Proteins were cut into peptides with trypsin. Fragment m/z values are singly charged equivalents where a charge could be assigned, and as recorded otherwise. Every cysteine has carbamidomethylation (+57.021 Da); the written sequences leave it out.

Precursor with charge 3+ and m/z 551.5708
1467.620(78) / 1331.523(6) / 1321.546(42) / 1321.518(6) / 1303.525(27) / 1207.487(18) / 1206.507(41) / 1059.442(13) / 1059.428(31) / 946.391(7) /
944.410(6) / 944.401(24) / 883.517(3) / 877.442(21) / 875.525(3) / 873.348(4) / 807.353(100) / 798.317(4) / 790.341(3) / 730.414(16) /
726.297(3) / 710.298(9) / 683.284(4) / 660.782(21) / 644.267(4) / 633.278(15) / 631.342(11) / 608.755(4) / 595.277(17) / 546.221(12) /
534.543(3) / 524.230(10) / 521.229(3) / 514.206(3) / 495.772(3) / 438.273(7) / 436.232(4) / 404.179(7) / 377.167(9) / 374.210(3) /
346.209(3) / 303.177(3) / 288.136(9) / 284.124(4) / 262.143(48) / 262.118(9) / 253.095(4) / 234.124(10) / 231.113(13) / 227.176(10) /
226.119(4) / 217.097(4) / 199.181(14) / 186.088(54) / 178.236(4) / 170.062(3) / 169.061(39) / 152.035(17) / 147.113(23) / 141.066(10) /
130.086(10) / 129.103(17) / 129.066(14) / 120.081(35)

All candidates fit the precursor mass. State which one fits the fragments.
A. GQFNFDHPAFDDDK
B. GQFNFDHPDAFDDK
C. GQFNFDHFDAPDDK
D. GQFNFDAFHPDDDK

Option: B; peptide: GQFNFDHPDAFDDK.

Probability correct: 0.99
Explained peaks: 120.081 is imm. F; 129.103 is y1-H2O; 130.086 is y1-NH3; 147.113 is y1; 169.061 is b2-NH3; 186.088 is b2; 234.124 is FN-CO internal; 253.095 is DH internal; 262.118 is FN internal; 262.143 is y2; 284.124 is PDA internal; 377.167 is y3; 404.179 is y7++; 514.206 is NFDH internal; 524.230 is y4; 546.221 is PDAFD internal; 595.277 is y5; 660.782 is y11++; 710.298 is y6; 790.341 is y7-NH3; 807.353 is y7; 944.410 is y8; 1059.442 is y9; 1206.507 is y10; 1303.525 is y11-NH3; 1467.620 is y12